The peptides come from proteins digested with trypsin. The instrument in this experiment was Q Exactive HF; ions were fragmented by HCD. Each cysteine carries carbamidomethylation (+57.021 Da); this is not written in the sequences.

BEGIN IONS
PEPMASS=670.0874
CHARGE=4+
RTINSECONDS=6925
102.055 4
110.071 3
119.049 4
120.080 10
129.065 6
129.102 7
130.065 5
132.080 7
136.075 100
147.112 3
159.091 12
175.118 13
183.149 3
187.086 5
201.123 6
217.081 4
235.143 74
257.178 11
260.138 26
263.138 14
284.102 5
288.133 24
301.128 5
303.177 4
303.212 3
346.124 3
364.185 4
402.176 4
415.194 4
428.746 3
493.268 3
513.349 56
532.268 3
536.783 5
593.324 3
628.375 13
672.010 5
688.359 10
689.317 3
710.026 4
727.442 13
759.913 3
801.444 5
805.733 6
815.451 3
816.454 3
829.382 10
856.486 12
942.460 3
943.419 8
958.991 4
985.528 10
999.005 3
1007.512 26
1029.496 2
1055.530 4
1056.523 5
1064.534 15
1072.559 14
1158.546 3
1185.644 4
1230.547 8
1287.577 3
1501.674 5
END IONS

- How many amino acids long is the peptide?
  22 amino acid residues.

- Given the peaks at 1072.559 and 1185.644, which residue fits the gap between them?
  The interval measures 113.085 and matches leucine or isoleucine (L/I), residue mass 113.084.

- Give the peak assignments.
  m/z 136.075: immonium Y
m/z 235.143: a2
m/z 513.349: y4
m/z 260.138: internal TW-CO
m/z 1007.512: y17 2+
m/z 288.133: internal TW
m/z 1064.534: y18 2+
m/z 1072.559: y9
m/z 263.138: b2
m/z 175.118: y1
m/z 628.375: y5
m/z 727.442: y6
m/z 159.091: immonium W
m/z 856.486: y7
m/z 257.178: y4 2+
m/z 120.080: immonium F
m/z 985.528: y8
m/z 201.123: internal VT
m/z 805.733: y20 3+
m/z 672.010: y17 3+
m/z 536.783: y9 2+
m/z 301.128: internal WN
m/z 402.176: internal TWN
m/z 217.081: internal SE
m/z 710.026: y18 3+
m/z 958.991: y16 2+
m/z 1185.644: y10
m/z 102.055: immonium E
m/z 364.185: b3
m/z 1055.530: y9-NH3
m/z 303.212: y2
m/z 999.005: y17-NH3 2+
m/z 493.268: y8 2+
m/z 593.324: y10 2+
m/z 346.124: internal SEE
m/z 428.746: y7 2+

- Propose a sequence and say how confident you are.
  YVTWNPPRSEFDLSEEVDPIKR
Confidence: 99%

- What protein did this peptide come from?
  2,3-bisphosphoglycerate-independent phosphoglycerate mutase (At3g53470, F4JAF4, Arabidopsis thaliana), residues 79 to 100; number of other genes with the same peptide: 3.

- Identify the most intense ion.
  The peak at m/z 136.075 belongs to immonium Y, i.e. the immonium ion of tyrosine.

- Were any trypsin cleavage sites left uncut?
  2, C-terminal to R8 and K21.